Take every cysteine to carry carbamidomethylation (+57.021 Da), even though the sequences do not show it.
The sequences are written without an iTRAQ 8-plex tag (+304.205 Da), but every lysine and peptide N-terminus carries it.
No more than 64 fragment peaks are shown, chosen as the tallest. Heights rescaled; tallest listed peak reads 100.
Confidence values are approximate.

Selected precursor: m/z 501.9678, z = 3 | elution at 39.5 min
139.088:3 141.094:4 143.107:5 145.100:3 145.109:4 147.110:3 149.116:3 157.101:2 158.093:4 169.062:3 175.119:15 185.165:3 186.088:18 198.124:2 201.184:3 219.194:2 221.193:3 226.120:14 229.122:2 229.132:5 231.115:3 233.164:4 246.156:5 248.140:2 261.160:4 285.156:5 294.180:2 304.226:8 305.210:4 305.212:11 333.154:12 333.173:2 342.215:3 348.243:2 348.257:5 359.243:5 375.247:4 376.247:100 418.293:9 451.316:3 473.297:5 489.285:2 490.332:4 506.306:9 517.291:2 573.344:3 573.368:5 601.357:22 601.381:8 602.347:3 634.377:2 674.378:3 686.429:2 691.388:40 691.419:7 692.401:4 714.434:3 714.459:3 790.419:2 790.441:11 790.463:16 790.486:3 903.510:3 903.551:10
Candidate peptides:
#1 APQLVGQFIAR [99%]
PTMs: only the fixed ones; Chemical formula: C62[13C]7H114N19[15N]O17; Calculated monoisotopic mass: 1502.8876 Da; Mass error: -4.0 ppm; Share of listed intensity explained: 70%; Backbone bonds with an ion: 10 of 10; Protein's organism: Felis catus; Order not shown by the fragments: none
Peak identities: 175.119 is y1, 246.156 is y2, 359.243 is y3, 506.306 is y4, 634.377 is y5, 691.388 is y6, 790.463 is y7, 903.551 is y8, 376.247 is b1, 473.297 is b2, 601.357 is b3, 714.434 is b4, 158.093 is y1-17, 229.132 is y2-17, 342.215 is y3-17, 489.285 is y4-17, 348.257 is a1, 573.368 is a3, 186.088 is int. GQ, 198.124 is int. PQ-28, 226.120 is int. PQ, 233.164 is int. FI-28, 261.160 is int. FI, 285.156 is int. VGQ, 333.154 is int. GQF, 305.212 is tag ion

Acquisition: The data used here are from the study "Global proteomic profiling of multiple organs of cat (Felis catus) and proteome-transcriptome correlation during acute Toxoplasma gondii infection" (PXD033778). The sample was sourced from Felis catus. Experimental condition: time: 7 days post-infection. Proteolysis was carried out with trypsin. Data were collected on TripleTOF 5600.